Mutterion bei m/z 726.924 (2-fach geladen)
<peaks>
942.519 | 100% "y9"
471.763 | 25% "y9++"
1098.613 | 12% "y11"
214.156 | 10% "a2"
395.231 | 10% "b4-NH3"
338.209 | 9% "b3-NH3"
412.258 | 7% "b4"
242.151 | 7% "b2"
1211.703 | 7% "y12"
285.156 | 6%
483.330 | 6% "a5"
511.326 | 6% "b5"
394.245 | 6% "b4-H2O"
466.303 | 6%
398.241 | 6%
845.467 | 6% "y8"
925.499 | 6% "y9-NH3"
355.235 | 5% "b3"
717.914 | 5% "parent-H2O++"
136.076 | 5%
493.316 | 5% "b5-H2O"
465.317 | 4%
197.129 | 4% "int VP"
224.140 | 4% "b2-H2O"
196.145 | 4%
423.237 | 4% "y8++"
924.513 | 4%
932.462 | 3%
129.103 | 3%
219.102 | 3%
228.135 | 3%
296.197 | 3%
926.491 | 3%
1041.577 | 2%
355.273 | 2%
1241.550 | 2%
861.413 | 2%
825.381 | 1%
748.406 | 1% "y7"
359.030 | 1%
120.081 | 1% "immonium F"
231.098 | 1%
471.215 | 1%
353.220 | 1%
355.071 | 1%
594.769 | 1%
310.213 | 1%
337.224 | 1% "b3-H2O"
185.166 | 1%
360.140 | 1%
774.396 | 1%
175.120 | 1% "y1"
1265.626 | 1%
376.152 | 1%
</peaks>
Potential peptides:
#1 QLLGVPPGLFANAR - confident
Modified residues: none | Chemical formula: C67H109N19O17 | Theoretical neutral mass: 1451.8249 Da | Share of listed intensity explained: 76% | Bond coverage: 7 of 13 | Protein: Transforming growth factor beta activator LRRC33 (NRROS, Q86YC3) | Species: Homo sapiens

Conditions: The sample was sourced from Homo sapiens. Ions fragmented via HCD.